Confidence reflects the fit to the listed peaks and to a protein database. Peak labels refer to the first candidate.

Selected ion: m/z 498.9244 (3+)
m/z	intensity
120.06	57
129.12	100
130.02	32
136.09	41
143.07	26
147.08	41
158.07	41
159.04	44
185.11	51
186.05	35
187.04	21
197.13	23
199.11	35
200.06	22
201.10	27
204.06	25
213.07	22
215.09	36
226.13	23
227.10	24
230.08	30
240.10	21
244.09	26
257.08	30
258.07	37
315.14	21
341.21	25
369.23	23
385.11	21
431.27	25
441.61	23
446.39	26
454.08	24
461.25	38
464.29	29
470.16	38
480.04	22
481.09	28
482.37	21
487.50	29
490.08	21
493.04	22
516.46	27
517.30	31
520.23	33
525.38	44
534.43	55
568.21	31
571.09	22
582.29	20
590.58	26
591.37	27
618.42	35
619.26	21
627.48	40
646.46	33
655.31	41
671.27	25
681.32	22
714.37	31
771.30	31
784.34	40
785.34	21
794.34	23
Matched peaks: 129.12 is y(1)-H2O, 147.08 is y(1), 158.07 is a(2), 315.14 is b(3), 341.21 is y(5)(2+), 464.29 is b(8)(2+), 470.16 is y(7)(2+), 493.04 is parent-H2O(3+), 534.43 is y(8)(2+), 568.21 is y(4), 618.42 is b(10)(2+), 655.31 is y(10)(2+), 681.32 is y(5)
Best hit: NAELEQEIH(+57.02)NLK
Confidence: 55%

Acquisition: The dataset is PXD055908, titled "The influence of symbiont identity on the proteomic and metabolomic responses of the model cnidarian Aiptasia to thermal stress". Source organism: Exaiptasia diaphana. Recorded for this sample: material: host tissue fraction (symbionts removed). The peptides result from digestion with trypsin. How were the spectra acquired? On Orbitrap Fusion Lumos, using HCD. Fragment m/z values are accurate only to about 0.5.